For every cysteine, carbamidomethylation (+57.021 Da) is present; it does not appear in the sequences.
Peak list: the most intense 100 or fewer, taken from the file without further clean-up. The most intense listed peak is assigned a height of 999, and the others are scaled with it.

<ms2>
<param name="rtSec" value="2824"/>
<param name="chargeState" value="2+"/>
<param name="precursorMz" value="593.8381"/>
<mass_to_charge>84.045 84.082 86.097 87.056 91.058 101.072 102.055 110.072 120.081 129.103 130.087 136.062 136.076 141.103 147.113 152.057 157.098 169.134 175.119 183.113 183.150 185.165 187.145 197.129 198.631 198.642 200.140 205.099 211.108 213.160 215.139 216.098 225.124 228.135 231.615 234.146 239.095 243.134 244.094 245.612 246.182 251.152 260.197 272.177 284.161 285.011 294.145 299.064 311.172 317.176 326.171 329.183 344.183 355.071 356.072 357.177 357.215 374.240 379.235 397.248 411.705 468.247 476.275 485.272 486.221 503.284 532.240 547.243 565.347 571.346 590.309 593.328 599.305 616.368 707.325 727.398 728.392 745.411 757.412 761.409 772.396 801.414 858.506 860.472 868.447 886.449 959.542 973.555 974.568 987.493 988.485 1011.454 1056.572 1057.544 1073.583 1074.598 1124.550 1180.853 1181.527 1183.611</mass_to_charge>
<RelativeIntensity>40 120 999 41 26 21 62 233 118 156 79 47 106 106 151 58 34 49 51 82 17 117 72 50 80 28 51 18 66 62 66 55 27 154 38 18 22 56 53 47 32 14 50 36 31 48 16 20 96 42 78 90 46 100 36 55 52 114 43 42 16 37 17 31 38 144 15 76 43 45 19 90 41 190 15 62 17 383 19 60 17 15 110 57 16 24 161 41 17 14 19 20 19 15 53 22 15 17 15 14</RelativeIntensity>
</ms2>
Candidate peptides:
  INTIEIENLK (almost certain)
Calculated mass: 1185.6605 Da | Precursor mass error: +1.0 ppm | Share of listed intensity explained: 58% | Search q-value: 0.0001 | Protein: ABC transporter ATP-binding protein (FUT82_16285, A0A0B7GWJ2) | Observed mass: 1185.662 Da
Annotated peaks: 86.097 -> L/I immonium, 745.411 -> y6, 616.368 -> y5, 959.542 -> y8, 129.103 -> y1-H2O, 228.135 -> b2, 147.113 -> y1, 503.284 -> y4, 84.082 -> K-NH3 immonium, 374.240 -> y3, 311.172 -> b3-H2O, 329.183 -> b3, 130.087 -> y1-NH3, 326.171 -> int. TIE-H2O, 187.145 -> int. TI-CO, 211.108 -> b2-NH3, 215.139 -> int. TI, 727.398 -> y6-H2O, 102.055 -> E immonium, 243.134 -> int. IE, 357.177 -> int. IEN, 216.098 -> int. NT, 244.094 -> int. EN, 1073.583 -> y9, 357.215 -> y3-NH3, 200.140 -> a2, 260.197 -> y2, 197.129 -> int. TI-H2O, 344.183 -> int. TIE, 87.056 -> N immonium, 84.045 -> E-H2O immonium, 486.221 -> int. EIEN, 485.272 -> y4-H2O, 225.124 -> int. IE-H2O

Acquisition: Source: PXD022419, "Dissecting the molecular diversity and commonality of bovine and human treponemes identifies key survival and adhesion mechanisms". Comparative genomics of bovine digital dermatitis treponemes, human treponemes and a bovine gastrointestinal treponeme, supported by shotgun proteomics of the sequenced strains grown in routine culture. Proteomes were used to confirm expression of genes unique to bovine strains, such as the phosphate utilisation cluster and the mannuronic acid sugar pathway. Sample conditions: organism: Treponema phagedenis; material: cell pellet. For digestion, trypsin was used. Acquisition was done on Q Exactive.